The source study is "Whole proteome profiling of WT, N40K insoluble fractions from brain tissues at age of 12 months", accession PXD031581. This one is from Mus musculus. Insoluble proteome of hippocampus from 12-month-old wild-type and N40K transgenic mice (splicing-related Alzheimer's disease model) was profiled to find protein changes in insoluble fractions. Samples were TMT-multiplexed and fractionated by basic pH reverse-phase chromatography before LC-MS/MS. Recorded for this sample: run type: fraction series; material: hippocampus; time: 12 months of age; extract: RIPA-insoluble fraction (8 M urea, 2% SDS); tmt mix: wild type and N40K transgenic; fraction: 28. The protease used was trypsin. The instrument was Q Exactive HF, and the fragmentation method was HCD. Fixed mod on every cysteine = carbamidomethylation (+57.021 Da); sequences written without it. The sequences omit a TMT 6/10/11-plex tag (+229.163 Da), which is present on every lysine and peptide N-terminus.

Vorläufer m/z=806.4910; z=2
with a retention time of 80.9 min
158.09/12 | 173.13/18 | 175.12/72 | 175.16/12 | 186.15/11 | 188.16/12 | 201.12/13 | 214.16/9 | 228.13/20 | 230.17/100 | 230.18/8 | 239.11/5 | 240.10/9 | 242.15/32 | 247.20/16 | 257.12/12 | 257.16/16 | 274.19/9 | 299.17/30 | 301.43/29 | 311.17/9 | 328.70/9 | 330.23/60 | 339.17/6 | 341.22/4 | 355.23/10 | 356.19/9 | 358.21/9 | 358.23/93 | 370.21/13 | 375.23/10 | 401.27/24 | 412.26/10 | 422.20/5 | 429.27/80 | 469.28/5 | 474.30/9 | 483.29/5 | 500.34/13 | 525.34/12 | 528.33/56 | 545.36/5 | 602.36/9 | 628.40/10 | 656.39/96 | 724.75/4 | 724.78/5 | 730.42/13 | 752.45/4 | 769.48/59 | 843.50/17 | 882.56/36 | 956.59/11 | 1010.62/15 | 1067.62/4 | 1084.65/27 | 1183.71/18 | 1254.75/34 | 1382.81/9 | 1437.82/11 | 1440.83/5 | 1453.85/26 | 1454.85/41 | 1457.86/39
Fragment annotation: y1 at 175.12, y2 at 274.19, y3 at 375.23, y4 at 474.30, y5 at 602.36, y6 at 730.42, y7 at 843.50, y8 at 956.59, y9 at 1084.65, y10 at 1183.71, y11 at 1254.75, b1 at 358.23, b2 at 429.27, b3 at 528.33, b4 at 656.39, b5 at 769.48, b6 at 882.56, b7 at 1010.62, y1-NH3 at 158.09, y2-NH3 at 257.16, y3-NH3 at 358.21, y9-NH3 at 1067.62, b5-NH3 at 752.45, a1 at 330.23, a2 at 401.27, a3 at 500.34, a4 at 628.40, VT-CO internal at 173.13, VT internal at 201.12, QI-CO internal at 214.16, VQ internal at 228.13, QI internal at 242.15, QQ internal at 257.12, AVQ internal at 299.17, VQI internal at 341.22, QIL internal at 355.23, QQV internal at 356.19, LQQ internal at 370.21, AVQI internal at 412.26, LQQV internal at 469.28, QILQ internal at 483.29, intact tag at 230.17
Top candidate: QAVQILQQVTVR
Reliability: 0.99
Error: +0.2 ppm; Bonds covered: 11 of 11; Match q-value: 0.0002; Protein: Endophilin-A1 (Sh3gl2, Q62420); Protein positions: 228-239; Species: Mus musculus; Order not shown by the fragments: none